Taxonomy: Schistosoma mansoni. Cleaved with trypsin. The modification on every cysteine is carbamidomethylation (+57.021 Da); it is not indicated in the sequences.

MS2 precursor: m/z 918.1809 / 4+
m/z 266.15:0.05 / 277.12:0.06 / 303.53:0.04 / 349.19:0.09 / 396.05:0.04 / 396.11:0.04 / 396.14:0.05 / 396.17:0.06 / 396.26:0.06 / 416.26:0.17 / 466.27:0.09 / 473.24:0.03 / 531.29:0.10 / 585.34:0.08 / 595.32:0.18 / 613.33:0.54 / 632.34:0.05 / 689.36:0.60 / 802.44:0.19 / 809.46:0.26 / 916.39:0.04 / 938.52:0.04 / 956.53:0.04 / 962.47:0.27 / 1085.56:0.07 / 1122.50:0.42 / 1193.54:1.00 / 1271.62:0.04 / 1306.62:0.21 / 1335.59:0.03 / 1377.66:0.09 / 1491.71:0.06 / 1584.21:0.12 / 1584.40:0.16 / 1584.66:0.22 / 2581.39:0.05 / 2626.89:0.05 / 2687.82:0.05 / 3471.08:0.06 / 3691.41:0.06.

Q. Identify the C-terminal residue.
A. Arginine [R].

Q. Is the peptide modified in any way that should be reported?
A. No modifications to list.

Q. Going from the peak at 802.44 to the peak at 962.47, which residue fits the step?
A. A residue mass of 160.03, that of cysteine (C) with carbamidomethylation, matches the observed gap of 160.03.

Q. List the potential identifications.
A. FPPATVPVFEADDGTCLFDVNAIACCLGTDQLR
Match confidence: 0.99

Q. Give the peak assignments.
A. [(416.26, "y3"), (531.29, "y4"), (266.15, "y4^2"), (632.34, "y5"), (689.36, "y6"), (802.44, "y7"), (962.47, "y8"), (1122.50, "y9"), (1193.54, "y10"), (1306.62, "y11"), (1377.66, "y12"), (1491.71, "y13"), (613.33, "b6"), (809.46, "b8"), (956.53, "b9"), (1085.56, "b10"), (1271.62, "b12"), (595.32, "b6-H2O"), (938.52, "b9-H2O"), (585.34, "a6"), (277.12, "FE internal"), (466.27, "PPATV internal"), (473.24, "PVFE internal")]